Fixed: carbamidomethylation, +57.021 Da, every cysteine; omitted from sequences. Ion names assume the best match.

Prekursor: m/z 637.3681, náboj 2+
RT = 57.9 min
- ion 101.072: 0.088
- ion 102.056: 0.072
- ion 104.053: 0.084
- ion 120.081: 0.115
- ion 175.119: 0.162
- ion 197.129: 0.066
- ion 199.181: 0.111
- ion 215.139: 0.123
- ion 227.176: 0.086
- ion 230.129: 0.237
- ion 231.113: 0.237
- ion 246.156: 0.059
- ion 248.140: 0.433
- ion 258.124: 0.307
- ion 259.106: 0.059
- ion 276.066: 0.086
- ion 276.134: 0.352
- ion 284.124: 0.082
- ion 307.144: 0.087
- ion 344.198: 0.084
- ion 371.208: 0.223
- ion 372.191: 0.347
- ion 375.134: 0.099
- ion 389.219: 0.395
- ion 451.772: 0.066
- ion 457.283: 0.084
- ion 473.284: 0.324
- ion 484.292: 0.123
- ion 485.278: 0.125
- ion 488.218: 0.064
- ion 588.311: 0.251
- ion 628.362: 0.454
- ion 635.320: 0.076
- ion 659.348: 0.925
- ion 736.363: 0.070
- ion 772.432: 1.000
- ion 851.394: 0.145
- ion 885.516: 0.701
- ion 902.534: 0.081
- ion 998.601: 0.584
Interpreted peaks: a1 at 101.072, imm(F) at 120.081, y1 at 175.119, LL-CO internal at 199.181, LL internal at 227.176, y2 at 246.156, a2 at 248.140, b2-H2O at 258.124, b2-NH3 at 259.106, b2 at 276.134, b3-H2O at 371.208, b3-NH3 at 372.191, b3 at 389.219, y4 at 473.284, b4-H2O at 484.292, b4-NH3 at 485.278, y5 at 588.311, prec-H2O++ at 628.362, y6 at 659.348, y7 at 772.432, y8 at 885.516, y9 at 998.601
Best match: QFLLLADNIAR (near certain)
Formula: C58H96N16O16; Monoisotopic mass: 1272.7190 Da; Error: +2.1 ppm; Explained intensity: 80%; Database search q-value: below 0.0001; Organism: Photorhabdus laumondii; Observed mass: 1272.722 Da; Order taken from the database: Q1-F2, N8-I9
Likely also present: DCVLVDDMIDTGGTLCK (3+, m/z 637.96): b2 at 276.066, y2 at 307.144, b3 at 375.134, b4 at 488.218, y6 at 635.320, y7 at 736.363, y8 at 851.394

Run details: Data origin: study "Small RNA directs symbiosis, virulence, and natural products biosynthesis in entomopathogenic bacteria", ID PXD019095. The specimen is from Photorhabdus laumondii. The proteins underwent trypsin digestion. Acquisition instrument: Q Exactive.